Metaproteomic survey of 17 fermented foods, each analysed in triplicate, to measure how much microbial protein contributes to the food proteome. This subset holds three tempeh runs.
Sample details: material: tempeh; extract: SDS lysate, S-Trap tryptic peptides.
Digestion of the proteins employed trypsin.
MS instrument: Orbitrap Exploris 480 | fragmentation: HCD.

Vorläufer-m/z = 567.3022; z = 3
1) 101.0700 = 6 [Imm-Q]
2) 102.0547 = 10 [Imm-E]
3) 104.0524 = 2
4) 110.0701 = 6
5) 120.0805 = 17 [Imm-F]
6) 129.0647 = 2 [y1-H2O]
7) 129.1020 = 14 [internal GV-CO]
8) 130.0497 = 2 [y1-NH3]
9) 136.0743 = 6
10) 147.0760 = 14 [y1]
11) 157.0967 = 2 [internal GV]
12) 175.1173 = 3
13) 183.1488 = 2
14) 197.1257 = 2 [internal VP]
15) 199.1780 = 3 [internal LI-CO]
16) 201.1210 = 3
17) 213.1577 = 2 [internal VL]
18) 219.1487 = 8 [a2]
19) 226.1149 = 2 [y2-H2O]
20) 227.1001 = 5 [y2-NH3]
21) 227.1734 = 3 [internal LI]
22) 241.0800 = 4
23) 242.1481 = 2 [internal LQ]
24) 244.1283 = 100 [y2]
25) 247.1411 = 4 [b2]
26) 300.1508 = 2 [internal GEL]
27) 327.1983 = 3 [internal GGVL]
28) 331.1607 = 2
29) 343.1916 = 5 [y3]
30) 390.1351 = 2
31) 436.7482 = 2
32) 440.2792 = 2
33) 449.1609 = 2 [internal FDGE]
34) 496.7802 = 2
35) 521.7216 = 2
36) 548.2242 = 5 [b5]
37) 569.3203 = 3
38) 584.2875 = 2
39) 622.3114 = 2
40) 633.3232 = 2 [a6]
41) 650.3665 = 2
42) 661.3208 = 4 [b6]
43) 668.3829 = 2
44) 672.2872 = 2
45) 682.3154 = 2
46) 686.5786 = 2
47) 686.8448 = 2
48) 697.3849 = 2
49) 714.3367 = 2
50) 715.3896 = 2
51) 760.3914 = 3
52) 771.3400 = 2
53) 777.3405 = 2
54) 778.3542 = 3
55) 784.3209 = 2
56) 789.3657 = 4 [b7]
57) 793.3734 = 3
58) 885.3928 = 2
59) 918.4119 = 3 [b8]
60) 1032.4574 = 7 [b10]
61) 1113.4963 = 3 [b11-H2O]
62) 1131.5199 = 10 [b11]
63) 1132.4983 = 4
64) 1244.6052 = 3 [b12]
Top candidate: VFDGELQEGGVLIVPQ, 99%
PTMs: none
Elemental formula: C77H122N18O25
Calculated monoisotopic mass: 1698.8829 Da
Error: +1.1 ppm
Explained intensity: 76%
Measured neutral mass: 1698.885 Da